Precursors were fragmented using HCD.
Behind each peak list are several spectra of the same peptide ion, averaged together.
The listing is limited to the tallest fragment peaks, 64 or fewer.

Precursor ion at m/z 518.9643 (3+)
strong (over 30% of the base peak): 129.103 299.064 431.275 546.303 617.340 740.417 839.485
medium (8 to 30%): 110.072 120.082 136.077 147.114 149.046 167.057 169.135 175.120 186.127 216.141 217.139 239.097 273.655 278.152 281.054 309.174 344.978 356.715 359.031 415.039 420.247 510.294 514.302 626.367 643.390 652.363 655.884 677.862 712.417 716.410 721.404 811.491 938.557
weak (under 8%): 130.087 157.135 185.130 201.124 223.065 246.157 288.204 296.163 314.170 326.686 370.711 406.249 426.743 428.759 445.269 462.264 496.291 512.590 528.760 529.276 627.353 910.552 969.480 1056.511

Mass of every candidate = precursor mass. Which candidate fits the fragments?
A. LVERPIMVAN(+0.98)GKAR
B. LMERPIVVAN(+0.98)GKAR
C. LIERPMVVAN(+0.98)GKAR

Option B.

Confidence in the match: 99%
Identified fragments: y1 175.120, y2 246.157, y4 431.275, y4^2+ 216.141, y5 546.303, y5^2+ 273.655, y6 617.340, y6^2+ 309.174, y7 716.410, y12^2+ 655.884, y13^2+ 721.404, b5^2+ 314.170, b6 740.417, b6^2+ 370.711, b7 839.485, b7^2+ 420.247, b8 938.557, y5-17 529.276, b9-18^2+ 496.291, a2 217.139, a6 712.417, a7 811.491, a8 910.552, internal-GK 186.127